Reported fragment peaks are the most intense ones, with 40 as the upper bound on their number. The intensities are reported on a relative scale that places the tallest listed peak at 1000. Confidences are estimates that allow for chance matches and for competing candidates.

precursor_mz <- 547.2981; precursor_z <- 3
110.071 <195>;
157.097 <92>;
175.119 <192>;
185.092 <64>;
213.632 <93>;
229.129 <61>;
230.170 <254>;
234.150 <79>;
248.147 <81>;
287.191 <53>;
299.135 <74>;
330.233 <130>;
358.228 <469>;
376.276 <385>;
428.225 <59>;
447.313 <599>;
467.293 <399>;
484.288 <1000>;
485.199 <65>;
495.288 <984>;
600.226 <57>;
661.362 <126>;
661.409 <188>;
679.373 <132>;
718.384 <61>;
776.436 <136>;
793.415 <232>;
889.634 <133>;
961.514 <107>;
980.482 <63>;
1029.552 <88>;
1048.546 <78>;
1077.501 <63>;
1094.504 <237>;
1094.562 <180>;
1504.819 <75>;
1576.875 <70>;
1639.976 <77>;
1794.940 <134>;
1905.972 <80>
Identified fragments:
mz,ion
376.276,y1+
447.313,y2+
661.409,y4+
776.436,y5+
961.514,y8+
1048.546,y9+
428.225,y11+++
287.191,b1+
358.228,b2+
495.288,b3+
248.147,b3++
679.373,b5+
793.415,b7+
1094.504,b10+
661.362,b5-H2O+
718.384,b6-H2O+
330.233,a2+
467.293,a3+
157.097,internal-PS-CO
185.092,internal-PS
299.135,internal-PSGG
485.199,internal-PSGGAD
110.071,Imm-H
230.170,intact tag
What it could be: {"[TMT6plex]-GAHPSGGADDVAK[TMT6plex]": 0.99}
Modified residues: a TMT 6/10/11-plex tag on the N-terminus and a TMT 6/10/11-plex tag on K13
Explained intensity: 68%
Cleavages seen: 11 of 12
Source protein: Cytoskeleton-associated protein 4 (CKAP4, Q07065)
Species: Homo sapiens
Residues whose order the peaks leave open: none

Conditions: Species: Homo sapiens. Proteolysis was carried out with trypsin. Data acquired on Q Exactive HF-X. Peaks come from MaxQuant's processed lists, in which most multiply charged fragments are given as 1+.